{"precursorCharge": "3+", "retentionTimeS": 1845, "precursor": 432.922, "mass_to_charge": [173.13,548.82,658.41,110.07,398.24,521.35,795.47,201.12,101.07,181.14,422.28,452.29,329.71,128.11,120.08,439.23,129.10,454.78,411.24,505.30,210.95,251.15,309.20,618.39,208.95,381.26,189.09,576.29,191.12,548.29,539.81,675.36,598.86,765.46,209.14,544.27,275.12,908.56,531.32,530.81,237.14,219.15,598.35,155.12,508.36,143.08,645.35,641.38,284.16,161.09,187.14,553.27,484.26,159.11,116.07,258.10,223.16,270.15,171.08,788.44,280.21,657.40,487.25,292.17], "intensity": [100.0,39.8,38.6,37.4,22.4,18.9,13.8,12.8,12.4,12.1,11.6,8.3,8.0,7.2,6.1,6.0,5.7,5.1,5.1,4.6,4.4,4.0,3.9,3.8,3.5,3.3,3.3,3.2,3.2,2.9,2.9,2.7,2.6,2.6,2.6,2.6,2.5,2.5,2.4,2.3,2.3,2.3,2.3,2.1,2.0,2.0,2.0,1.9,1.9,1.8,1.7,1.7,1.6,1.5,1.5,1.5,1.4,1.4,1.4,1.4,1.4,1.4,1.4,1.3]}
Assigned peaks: 181.14: y1+ +R[+6.0201]; 309.20: y2+ +Q; 422.28: y3+ +L; 521.35: y4+ +V; 658.41: y5+ +H; 329.71: y5++; 795.47: y6+ +H; 398.24: y6++; 908.56: y7+ +L; 454.78: y7++; 505.30: y8++ +T; 548.82: y9++ +S; 598.35: y10++ +V; 201.12: b2+ +TV; 292.17: y2-NH3+; 641.38: y5-NH3+; 539.81: y9-H2O++; 270.15: b3-H2O+; 173.13: a2+; 161.09: int ST-CO; 171.08: int ST-H2O; 189.09: int ST; 209.14: int HV-CO; 223.16: int LH-CO; 237.14: int HV; 251.15: int LH; 275.12: int HH; 439.23: int STLH; 101.07: Imm-Q; 110.07: Imm-H; 598.86: y10++ iso1
Best hit: TVSTLHHVLQR[+6.0201]
Reliability: confident, 99%
Monoisotopic mass: 1295.7405 Da
Cleavages seen: 10 of 10
Measured neutral mass: 1295.744 Da

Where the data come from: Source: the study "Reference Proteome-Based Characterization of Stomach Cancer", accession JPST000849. Organism(s): Homo sapiens. Conditions of this sample: strain: SNU-1; material: cells; health: stomach cancer; fraction: fraction 7. Digestion of the proteins employed trypsin. The peptide ions were fragmented by HCD; the mass spectrometer was Q Exactive.